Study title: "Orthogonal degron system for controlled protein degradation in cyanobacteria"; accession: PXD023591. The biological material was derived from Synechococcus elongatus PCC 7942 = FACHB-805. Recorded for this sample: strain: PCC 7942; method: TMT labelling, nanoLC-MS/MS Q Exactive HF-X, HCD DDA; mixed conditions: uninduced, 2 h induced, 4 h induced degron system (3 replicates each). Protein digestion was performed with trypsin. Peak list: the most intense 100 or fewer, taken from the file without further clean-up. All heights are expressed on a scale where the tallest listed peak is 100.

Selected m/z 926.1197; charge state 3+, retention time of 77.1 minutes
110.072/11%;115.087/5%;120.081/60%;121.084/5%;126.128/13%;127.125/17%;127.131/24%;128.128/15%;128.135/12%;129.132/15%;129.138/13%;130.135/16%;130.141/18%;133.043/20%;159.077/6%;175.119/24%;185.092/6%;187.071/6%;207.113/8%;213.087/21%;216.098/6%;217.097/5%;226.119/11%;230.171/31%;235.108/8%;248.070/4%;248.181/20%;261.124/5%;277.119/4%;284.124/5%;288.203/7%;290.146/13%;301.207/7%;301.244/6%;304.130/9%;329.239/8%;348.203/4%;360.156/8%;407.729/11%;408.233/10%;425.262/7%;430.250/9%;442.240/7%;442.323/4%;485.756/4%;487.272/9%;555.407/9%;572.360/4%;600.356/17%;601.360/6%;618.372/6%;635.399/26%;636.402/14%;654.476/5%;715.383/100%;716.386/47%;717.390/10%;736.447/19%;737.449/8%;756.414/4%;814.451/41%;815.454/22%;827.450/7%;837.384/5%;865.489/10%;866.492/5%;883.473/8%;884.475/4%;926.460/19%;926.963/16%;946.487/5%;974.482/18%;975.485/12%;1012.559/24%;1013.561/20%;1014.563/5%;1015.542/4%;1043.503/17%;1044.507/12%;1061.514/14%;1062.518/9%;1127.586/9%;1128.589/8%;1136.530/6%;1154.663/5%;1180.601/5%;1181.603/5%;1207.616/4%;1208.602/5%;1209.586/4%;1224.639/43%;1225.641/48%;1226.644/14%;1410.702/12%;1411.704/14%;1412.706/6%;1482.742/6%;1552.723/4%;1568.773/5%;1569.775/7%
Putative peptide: [TMT6plex]-AEGLDVC[Carbamidomethyl]SFSAGEPDFETPLHIR (prob. 99%)
Mods: a TMT 6/10/11-plex tag on the N-terminus and carbamidomethylation on C7
Formula: C119[13C]4H187N30[15N]O40S
Bonds covered: 19 of 22
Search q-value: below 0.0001
Taxon: Synechococcus elongatus
Annotation:
110.072  imm. H
120.081  imm. F
121.084  imm. F M+1
126.128  reporter ion
127.125  reporter ion
127.131  reporter ion
128.128  reporter ion
128.135  reporter ion
129.132  reporter ion
129.138  reporter ion
130.135  reporter ion
130.141  reporter ion
133.043  imm. C(cam)
159.077  internal-SA
175.119  y1
185.092  internal-PD-CO
187.071  internal-EG
207.113  internal-SF-CO
213.087  internal-PD
216.098  internal-SAG
217.097  internal-SF-H2O
230.171  cleaved tag
235.108  internal-SF
248.070  internal-C[Carbamidomethyl]S
277.119  internal-FE
284.124  internal-GEP
288.203  y2
301.207  b1
348.203  internal-PLH
360.156  internal-PDF
425.262  y3
430.250  b2
487.272  b3
572.360  a4
600.356  b4
601.360  b4 M+1
618.372  y5-NH3
635.399  y5
636.402  y5 M+1
715.383  b5
716.386  b5 M+1
717.390  b5 M+2
736.447  y6
737.449  y6 M+1
814.451  b6
815.454  b6 M+1
865.489  y7
866.492  y7 M+1
946.487  a7
974.482  b7
975.485  b7 M+1
1012.559  y8
1013.561  y8 M+1
1014.563  y8 M+2
1043.503  b8-H2O
1044.507  b8-H2O M+1
1061.514  b8
1062.518  b8 M+1
1127.586  y9
1128.589  y9 M+1
1136.530  y20-H2O^2
1207.616  y10-NH3
1224.639  y10
1225.641  y10 M+1
1226.644  y10 M+2
1410.702  y12
1411.704  y12 M+1
1412.706  y12 M+2
1552.723  b13
1568.773  y14
1569.775  y14 M+1